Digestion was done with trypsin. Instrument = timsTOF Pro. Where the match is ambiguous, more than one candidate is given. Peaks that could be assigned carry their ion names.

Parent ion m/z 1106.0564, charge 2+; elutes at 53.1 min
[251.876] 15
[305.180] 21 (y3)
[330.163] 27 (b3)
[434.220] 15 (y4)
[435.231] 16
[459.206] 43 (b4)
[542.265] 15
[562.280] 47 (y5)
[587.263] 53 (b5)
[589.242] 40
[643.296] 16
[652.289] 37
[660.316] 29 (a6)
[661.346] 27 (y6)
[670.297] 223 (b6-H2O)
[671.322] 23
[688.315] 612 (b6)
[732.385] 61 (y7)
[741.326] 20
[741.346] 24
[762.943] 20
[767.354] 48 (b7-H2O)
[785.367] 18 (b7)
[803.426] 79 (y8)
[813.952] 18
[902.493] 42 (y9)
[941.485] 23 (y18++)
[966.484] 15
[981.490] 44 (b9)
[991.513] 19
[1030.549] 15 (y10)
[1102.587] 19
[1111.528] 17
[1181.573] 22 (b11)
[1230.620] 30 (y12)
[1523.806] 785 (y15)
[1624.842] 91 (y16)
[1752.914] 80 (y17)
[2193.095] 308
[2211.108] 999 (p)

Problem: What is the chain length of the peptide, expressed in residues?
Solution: 21 residues in total.

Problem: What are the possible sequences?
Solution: TEVEQTPPVEAQVAAVQEGTK
Est. probability: 99%

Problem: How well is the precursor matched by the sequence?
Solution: Error in ppm: -3.8 (calculated m/z 1106.0606).

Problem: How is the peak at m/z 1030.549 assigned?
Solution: The ion y10 gives the peak at m/z 1030.549; it corresponds to the last 10 residues (QVAAVQEGTK), charge 1+.